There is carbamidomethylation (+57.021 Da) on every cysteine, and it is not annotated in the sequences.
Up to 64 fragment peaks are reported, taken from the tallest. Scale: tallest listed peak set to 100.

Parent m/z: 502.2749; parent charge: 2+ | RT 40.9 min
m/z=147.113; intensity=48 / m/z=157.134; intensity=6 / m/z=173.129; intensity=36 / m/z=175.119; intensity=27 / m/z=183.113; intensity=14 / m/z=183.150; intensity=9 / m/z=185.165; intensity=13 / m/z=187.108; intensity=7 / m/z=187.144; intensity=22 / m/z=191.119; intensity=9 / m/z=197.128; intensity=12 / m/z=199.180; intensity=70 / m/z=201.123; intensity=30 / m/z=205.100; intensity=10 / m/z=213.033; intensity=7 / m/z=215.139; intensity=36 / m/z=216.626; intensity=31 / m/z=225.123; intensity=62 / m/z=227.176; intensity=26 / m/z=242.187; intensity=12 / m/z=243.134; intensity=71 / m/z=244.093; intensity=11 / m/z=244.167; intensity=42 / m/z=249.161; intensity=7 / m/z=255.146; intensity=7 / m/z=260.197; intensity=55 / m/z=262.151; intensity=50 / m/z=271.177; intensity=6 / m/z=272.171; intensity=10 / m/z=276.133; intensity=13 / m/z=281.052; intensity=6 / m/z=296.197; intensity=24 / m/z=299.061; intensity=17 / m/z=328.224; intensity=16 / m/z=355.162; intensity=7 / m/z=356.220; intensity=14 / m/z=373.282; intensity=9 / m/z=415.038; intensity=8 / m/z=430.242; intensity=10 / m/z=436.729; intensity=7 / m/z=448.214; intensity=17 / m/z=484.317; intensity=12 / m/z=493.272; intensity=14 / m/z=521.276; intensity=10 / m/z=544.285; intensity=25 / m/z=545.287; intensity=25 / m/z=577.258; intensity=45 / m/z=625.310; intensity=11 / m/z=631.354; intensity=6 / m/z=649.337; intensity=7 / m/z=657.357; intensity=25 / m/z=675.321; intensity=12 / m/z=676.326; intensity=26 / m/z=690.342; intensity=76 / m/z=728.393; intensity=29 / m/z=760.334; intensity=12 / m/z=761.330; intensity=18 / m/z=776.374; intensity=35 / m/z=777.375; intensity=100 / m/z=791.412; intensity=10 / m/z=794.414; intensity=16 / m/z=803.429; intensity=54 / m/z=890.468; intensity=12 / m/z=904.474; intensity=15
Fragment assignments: 175.119 = y1 +R, 262.151 = y2 +S, 448.214 = y4 +AD, 577.258 = y5 +E, 690.342 = y6 +L, 803.429 = y7 +I, 904.474 = y8 +T, 201.123 = b2 +VT, 183.113 = b2-H2O, 296.197 = b3-H2O, 173.129 = a2, 493.272 = precursor-H2O²⁺, 328.224 = int TIL, 356.220 = int ILE
Peptide candidates:
- VTILEADSR 0.99
Chemical formula: C42H74N12O16
Share of listed intensity explained: 29%
Bond coverage: 7 of 8
Protein: L-amino-acid oxidase (IL4I1, F1N191)
Species: Bos taurus

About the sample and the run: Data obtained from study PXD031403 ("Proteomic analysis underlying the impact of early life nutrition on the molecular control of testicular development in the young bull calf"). Source organism: Bos taurus. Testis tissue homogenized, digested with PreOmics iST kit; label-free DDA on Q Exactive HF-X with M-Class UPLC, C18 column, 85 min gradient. Recorded for this sample: material: testes parenchyma. Enzyme: trypsin. Fragmentation | HCD.